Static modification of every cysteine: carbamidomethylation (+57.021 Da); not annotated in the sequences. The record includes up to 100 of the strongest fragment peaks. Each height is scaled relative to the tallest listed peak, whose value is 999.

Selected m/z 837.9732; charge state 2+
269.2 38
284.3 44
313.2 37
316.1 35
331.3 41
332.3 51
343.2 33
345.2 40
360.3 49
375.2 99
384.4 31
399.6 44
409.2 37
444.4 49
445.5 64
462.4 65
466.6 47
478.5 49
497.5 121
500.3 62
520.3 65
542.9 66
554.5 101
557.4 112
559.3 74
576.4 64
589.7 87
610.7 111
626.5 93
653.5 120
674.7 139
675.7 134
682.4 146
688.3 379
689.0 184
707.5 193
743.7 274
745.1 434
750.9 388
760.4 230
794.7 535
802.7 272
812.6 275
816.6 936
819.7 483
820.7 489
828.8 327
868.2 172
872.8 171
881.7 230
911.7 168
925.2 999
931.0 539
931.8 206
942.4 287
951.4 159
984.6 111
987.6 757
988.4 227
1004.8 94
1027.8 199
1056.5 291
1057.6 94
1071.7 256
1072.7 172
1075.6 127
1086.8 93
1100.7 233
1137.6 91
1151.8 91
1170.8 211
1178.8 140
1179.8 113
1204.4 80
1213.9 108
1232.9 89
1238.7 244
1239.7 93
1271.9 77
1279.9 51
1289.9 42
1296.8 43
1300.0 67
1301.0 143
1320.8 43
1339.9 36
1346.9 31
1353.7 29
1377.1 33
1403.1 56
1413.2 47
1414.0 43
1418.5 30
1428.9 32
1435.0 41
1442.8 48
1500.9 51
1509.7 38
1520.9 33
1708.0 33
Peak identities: 743.7 y7, 872.8 y8 +E, 987.6 y9 +D, 1100.7 y10 +L, 1213.9 y11 +L, 1301.0 y12 +S, 707.5 y13²⁺ +I, 375.2 b3 +NFI, 462.4 b4 +S, 688.3 b6 +LL, 1520.9 b14, 345.2 y3-NH3, 444.4 b4-H2O, 557.4 b5-H2O, 1296.8 b12-NH3, 828.8 precursor-H2O²⁺, 988.4 y9 13C
Proposed peptide: NFISLLDEPNVAAK[+8.0142]K[+8.0142] - 0.99
PTMs: a heavy SILAC label on K14 and a heavy SILAC label on K15
Matched intensity: 21%
Bond coverage: 8 of 14
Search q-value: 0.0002

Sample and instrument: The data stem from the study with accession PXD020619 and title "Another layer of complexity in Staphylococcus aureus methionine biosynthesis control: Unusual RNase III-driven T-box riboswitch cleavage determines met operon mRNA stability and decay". Species: Staphylococcus aureus subsp. aureus str. Newman. Recorded for this sample: strain: Newman; material: cells; medium: chemically defined medium without methionine; treatment: methionine addition after methionine deprivation; dose: 10 mM methionine. Proteolysis was carried out with trypsin. MS2 resolution: low (0.5 m/z tolerance).